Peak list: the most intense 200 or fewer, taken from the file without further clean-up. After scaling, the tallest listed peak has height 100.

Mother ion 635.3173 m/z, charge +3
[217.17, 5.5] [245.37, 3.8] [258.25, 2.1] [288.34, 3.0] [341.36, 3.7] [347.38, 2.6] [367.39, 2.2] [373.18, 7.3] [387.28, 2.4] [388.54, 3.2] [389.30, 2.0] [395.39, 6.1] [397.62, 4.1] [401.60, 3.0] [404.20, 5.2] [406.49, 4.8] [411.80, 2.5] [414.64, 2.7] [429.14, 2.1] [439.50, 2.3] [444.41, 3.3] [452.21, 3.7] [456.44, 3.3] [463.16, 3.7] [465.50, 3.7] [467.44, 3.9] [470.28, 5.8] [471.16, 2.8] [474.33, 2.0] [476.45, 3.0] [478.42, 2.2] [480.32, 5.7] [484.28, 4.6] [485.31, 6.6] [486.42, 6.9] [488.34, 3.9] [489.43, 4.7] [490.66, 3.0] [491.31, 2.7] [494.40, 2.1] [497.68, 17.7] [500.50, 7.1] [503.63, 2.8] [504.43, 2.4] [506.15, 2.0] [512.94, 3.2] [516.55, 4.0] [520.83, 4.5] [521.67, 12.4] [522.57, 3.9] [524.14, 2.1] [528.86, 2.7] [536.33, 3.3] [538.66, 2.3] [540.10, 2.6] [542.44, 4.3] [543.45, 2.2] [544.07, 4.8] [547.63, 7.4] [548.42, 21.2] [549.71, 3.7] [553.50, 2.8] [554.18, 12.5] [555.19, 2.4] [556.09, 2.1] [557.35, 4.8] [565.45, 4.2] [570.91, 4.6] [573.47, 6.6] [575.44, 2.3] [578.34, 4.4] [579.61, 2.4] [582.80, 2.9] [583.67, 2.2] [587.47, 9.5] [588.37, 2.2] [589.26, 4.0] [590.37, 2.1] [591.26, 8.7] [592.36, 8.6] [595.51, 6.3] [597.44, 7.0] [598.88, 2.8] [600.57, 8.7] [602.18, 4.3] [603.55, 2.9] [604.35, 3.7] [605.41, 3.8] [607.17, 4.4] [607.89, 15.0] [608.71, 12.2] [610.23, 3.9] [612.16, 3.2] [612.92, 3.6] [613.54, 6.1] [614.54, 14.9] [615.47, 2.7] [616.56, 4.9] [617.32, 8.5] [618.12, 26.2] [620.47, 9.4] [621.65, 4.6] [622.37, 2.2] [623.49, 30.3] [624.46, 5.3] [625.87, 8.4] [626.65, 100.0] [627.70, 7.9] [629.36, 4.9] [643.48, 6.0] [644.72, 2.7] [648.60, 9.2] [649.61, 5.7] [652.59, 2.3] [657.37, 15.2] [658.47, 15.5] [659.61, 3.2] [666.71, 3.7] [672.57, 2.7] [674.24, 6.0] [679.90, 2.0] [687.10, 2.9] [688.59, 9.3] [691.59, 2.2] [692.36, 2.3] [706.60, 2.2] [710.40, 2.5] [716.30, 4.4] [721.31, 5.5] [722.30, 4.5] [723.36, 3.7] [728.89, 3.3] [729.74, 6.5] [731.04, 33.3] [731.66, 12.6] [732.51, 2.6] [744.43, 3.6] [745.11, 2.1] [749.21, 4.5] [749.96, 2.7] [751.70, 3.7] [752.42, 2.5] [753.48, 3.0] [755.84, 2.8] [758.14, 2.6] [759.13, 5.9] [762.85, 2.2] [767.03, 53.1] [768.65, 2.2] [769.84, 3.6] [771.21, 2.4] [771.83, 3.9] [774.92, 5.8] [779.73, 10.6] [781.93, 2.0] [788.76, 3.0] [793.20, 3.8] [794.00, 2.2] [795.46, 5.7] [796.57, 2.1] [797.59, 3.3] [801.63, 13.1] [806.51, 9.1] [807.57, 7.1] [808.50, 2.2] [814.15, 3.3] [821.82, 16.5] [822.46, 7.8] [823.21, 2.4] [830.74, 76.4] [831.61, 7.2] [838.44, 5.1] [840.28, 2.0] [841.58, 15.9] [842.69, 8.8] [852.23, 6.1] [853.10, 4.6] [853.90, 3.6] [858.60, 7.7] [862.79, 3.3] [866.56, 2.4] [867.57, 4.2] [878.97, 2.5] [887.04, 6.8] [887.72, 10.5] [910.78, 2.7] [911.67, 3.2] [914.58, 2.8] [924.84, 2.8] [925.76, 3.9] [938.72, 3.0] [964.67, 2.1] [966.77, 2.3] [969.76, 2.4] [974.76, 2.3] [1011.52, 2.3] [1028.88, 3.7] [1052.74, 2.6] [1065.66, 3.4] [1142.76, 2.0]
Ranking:
1. MLQAFVTATC[+57.0215]AHPESLK (prob. 0.99)
PTMs: carbamidomethylation on C10 | Molecular formula: C83H134N22O25S2 | Matched intensity: 15% | From protein: Leucine-rich repeats and immunoglobulin-like domains protein 1 (Lrig1, P70193) | Protein positions: 461-477
Annotation: 373.18 [b3], 521.67 [y9²⁺], 554.18 [y15³⁺], 591.26 [b5], 607.89 [y11²⁺], 657.37 [y12²⁺ or b12-H2O²⁺], 710.40 [y6], 731.04 [y13²⁺], 779.73 [b14²⁺], 830.74 [y15²⁺]

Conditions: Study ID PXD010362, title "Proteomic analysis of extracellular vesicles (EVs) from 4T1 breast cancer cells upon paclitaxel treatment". The biological material was derived from Mus musculus. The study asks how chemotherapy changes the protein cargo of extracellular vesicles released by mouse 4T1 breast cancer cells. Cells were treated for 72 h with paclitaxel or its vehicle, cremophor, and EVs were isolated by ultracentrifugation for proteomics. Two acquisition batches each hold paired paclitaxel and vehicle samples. Conditions of this sample: strain: 4T1; material: extracellular vesicles; treatment: paclitaxel; time: 72 h; medium: EV-depleted medium with 5% FBS. Run on LTQ Orbitrap Elite. MS2 resolution: low (0.5 m/z tolerance).